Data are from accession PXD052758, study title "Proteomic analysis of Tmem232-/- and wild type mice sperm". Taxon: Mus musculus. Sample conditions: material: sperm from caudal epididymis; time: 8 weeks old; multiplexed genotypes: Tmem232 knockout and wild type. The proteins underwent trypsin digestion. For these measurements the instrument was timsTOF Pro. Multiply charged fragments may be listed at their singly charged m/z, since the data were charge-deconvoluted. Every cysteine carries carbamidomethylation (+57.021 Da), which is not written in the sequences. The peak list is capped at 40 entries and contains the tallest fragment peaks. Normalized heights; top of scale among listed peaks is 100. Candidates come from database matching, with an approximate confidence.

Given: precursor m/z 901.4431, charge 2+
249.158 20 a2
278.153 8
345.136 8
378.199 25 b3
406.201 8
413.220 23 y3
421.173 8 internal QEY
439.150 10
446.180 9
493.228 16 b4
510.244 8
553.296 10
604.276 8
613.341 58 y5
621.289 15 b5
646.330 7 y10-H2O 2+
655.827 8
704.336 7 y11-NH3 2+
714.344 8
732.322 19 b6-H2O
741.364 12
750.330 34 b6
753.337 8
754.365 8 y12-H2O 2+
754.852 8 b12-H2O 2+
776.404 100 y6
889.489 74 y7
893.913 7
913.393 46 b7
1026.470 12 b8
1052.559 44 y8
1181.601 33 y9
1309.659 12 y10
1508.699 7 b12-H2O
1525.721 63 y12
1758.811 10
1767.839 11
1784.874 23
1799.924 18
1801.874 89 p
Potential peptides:
#1 YITDQEYIYSIHTR (prob. 99%)
Modifications: none
Formula: C82H120N20O26
Theoretical neutral mass: 1800.8683 Da
Intensity explained: 81%
Backbone bonds with an ion: 9 of 13
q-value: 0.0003
Precursor neutral mass: 1800.872 Da
Order not shown by the fragments: Y1-I2, S10-I11, H12-R14